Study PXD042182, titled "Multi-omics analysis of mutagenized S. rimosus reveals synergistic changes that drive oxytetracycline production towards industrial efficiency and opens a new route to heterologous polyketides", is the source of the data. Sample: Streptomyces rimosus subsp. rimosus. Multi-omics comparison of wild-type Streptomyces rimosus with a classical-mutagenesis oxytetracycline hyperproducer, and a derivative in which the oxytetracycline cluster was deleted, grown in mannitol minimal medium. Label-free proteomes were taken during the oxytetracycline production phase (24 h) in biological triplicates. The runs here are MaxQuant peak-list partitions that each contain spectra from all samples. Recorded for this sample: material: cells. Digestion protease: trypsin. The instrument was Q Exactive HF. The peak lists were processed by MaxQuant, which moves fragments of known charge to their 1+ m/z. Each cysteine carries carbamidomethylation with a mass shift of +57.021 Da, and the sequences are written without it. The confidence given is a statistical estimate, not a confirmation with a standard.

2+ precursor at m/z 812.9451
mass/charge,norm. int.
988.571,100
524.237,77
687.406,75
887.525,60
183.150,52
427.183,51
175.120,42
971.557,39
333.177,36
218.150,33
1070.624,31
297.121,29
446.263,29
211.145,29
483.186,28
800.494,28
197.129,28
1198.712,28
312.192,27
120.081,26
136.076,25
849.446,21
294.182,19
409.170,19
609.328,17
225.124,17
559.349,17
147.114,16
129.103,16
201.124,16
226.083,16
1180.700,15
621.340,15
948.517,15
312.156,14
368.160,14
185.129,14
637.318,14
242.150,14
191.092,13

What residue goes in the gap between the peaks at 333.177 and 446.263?
With a residue mass of 113.084, leucine or isoleucine (L/I) matches the gap of 113.086.

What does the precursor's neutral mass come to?
Neutral mass = 2 × (m/z − 1.00728) = 1623.876 Da.

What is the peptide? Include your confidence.
[-17.0265]-QLSDPLTSLGALLDAK, secure

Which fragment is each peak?
- y1-H2O, 129.103
- y1, 147.114
- int. PL-CO, 183.150
- int. AL, 185.129
- a2, 197.129
- y2-NH3, 201.124
- int. PL, 211.145
- y2, 218.150
- b2, 225.124
- int. LGA, 242.150
- int. PLT-H2O, 294.182
- b3, 312.156
- int. PLT, 312.192
- y3, 333.177
- b4-H2O, 409.170
- b4, 427.183
- y4, 446.263
- b5, 524.237
- y5, 559.349
- a6, 609.328
- b6, 637.318
- y7, 687.406
- y8, 800.494
- y9, 887.525
- y10, 988.571
- y12-H2O, 1180.700
- y12, 1198.712

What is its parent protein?
Daunorubicin/doxorubicin resistance ATP-binding protein DrrA (drrA2, A0ABY3YZ12), residues 79 to 94.

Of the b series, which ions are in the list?
b2, b3, b4, b5 and b6.

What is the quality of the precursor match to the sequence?
The m/z calculates to 812.9433, so the error is +2.3 ppm.